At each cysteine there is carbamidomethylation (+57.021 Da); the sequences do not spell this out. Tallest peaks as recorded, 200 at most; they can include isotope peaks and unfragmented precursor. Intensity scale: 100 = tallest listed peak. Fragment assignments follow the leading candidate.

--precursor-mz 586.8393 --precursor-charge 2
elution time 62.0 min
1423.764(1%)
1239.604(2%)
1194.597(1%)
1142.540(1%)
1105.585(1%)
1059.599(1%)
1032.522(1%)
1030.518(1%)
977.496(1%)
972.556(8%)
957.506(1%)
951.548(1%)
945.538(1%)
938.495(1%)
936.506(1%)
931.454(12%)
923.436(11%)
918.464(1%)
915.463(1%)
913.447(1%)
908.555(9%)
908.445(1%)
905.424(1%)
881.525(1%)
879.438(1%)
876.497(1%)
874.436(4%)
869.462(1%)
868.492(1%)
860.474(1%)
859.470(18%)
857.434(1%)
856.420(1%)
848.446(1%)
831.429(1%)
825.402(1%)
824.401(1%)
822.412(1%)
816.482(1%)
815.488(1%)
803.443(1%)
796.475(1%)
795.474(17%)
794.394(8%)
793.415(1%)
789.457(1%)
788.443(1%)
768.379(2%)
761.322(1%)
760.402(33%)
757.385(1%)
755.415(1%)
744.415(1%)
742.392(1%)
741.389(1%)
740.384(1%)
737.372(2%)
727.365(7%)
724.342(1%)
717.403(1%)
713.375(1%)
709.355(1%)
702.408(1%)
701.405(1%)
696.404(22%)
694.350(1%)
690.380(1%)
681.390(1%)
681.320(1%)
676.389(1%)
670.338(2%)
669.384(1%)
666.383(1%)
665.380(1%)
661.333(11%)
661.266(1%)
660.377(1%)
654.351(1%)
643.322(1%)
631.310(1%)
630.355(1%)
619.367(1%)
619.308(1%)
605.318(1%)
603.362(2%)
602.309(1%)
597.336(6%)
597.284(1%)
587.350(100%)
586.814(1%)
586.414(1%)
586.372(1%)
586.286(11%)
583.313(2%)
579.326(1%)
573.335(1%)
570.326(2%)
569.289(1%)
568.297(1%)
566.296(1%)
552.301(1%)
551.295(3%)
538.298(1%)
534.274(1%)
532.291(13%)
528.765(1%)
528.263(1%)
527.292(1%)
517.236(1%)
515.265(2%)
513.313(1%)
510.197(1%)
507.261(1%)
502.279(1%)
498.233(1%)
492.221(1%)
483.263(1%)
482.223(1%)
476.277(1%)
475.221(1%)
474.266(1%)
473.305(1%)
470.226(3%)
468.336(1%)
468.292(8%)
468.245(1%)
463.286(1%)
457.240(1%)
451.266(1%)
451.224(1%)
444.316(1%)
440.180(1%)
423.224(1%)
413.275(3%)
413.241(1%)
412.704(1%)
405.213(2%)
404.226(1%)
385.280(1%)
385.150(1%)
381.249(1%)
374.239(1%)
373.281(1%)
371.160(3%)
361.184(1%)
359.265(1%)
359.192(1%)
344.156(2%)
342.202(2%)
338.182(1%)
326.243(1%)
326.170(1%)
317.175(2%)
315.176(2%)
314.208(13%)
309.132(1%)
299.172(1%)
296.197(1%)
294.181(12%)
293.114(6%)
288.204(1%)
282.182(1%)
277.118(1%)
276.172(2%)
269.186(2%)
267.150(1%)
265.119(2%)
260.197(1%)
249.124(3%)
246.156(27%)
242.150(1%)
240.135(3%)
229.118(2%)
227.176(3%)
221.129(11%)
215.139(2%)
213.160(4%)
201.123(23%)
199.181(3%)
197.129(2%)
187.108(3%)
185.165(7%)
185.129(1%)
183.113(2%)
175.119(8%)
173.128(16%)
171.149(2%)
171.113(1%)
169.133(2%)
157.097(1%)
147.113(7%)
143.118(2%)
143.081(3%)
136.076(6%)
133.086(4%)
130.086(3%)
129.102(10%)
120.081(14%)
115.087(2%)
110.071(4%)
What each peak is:
760.402  y6+
201.123  b2+
696.404  y6-CH4SO+
859.470  y7+
795.474  y7-CH4SO+
173.128  a2+
532.291  y4+
314.208  b3+
661.333  y5+
908.555  y8-CH4SO+
175.119  y1+
972.556  y8+
468.292  y4-CH4SO+
597.336  y5-CH4SO+
413.275  b4+
183.113  b2-H2O+
515.265  y4-NH3+
385.280  a4+
288.204  y2+
296.197  b3-H2O+
326.243  internal LLV
326.170  internal VEP
643.322  y5-H2O+
860.474  y7+ M+1
796.475  y7-CH4SO+ M+1
Best hit: SLLVVEPM(ox)LR (0.99)
Monoisotopic mass: 1171.6635 Da
Matched intensity: 34%
Backbone bonds with an ion: 7 of 9
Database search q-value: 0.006
Precursor neutral mass: 1171.664 Da

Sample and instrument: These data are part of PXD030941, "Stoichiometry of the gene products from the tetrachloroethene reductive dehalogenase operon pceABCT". Peptides were produced with trypsin as the protease. The mass spectrometer was Orbitrap Exploris 480.